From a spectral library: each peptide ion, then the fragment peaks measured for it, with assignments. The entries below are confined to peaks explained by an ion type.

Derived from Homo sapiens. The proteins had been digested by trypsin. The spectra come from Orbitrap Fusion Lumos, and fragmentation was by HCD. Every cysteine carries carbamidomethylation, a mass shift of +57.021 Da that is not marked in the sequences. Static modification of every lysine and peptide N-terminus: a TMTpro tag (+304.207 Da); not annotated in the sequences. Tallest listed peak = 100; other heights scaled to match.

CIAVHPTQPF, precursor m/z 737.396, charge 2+
110.071 | 40 imm H
166.086 | 12 y1
171.113 | 6 internal-AV
181.097 | 10 internal-PT-18
199.108 | 6 internal-PT
235.119 | 10 internal-HP
263.139 | 38 y2
305.214 | 7 whole tag
309.156 | 37 internal-PTQ-18
327.166 | 24 internal-PTQ
373.187 | 13 y3-18
443.251 | 25 b5(2+)
465.246 | 13 b1
533.295 | 9 b7-18(2+)
542.306 | 10 b7(2+)
542.803 | 12 b7(2+)+i
578.330 | 17 b2
589.298 | 7 y5
597.324 | 7 b8-18(2+)
606.330 | 5 b8(2+)
649.366 | 55 b3
708.346 | 4 y6-18
720.440 | 8 a4
726.360 | 4 y6
748.434 | 100 b4
857.498 | 15 a5
885.493 | 36 b5
Reliability: 99%

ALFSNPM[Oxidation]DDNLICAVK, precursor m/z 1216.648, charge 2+
305.215 | 24 whole tag
348.256 | 11 a1
376.252 | 67 b1
451.320 | 100 y1
489.336 | 63 b2
550.389 | 32 y2
608.410 | 14 a3
621.426 | 33 y3
636.404 | 57 b3
723.437 | 47 b4
781.457 | 76 y4
809.485 | 29 a5
819.469 | 16 b5-18
837.480 | 83 b5
894.540 | 35 y5
1007.626 | 10 y6
1081.568 | 9 b7
1121.667 | 30 y7
1132.597 | 15 b8-64
1184.645 | 68 precursor-64(2+)
1196.591 | 10 b8
1236.692 | 16 y8
1247.624 | 19 b9-64
1351.720 | 18 y9
1361.663 | 13 b10-64
1474.749 | 14 b11-64
1531.808 | 38 y11-64
1587.826 | 9 b12-64
1595.806 | 26 y11
1645.849 | 10 y12-64
1917.963 | 11 b15-64
Reliability: 95%

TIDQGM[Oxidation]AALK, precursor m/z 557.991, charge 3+
191.085 | 3 internal-M[Oxidation]A-28
205.064 | 6 internal-GM[Oxidation]
219.080 | 5 internal-M[Oxidation]A
244.093 | 7 internal-DQ
276.101 | 5 internal-GM[Oxidation]A
282.706 | 3 y2(2+)
305.214 | 10 whole tag
406.262 | 14 b1
451.320 | 100 y1
519.347 | 22 b2
536.659 | 5 precursor-64(3+)
564.405 | 74 y2
634.374 | 38 b3
635.442 | 36 y3
706.479 | 25 y4
762.432 | 17 b4
801.443 | 7 b5-18
802.428 | 9 b5-17
819.453 | 69 b5
966.489 | 5 b6
Reliability: 99%

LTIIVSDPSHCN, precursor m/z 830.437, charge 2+
110.071 | 54 imm H
293.091 | 15 y2
298.096 | 14 internal-HC
304.140 | 12 internal-PSH-18
305.214 | 13 whole tag
322.152 | 10 internal-PSH
390.305 | 6 a1
413.125 | 7 y3-17
418.299 | 25 b1
430.150 | 53 y3
482.181 | 15 internal-PSHC
500.156 | 6 y4-17
517.182 | 10 y4
519.346 | 27 b2
597.209 | 10 y5-17
604.435 | 7 a3
614.235 | 79 y5
614.419 | 10 b3-18
632.431 | 48 b3
675.393 | 9 b10-18(2+)
684.400 | 10 b10(2+)
729.261 | 7 y6
745.516 | 61 b4
816.294 | 13 y7
844.583 | 33 b5
915.359 | 10 y8
931.616 | 15 b6
1028.630 | 8 b7-18
1046.642 | 100 b7
1212.711 | 11 b9-18
1230.727 | 21 b9
1242.584 | 7 y11
Reliability: 99%

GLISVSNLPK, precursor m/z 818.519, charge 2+
305.214 | 6 whole tag
362.236 | 10 b1
447.326 | 6 a2
451.320 | 11 y1
475.320 | 27 b2
548.373 | 100 y2
560.409 | 6 a3
588.404 | 29 b3
657.426 | 4 b4-18
661.457 | 9 y3
675.436 | 19 b4
746.512 | 3 a5
756.494 | 10 b5-18
774.505 | 17 b5
809.512 | 4 precursor-18(2+)
810.007 | 12 precursor-17(2+)
833.542 | 2 a6
843.522 | 2 b6-18
861.537 | 13 b6
862.533 | 24 y5
947.582 | 3 a7
957.570 | 7 b7-18
961.600 | 7 y6
975.579 | 36 b7
1048.633 | 17 y7
1060.667 | 10 a8
1088.663 | 53 b8
1161.712 | 5 y8
1274.799 | 4 y9
Reliability: 99%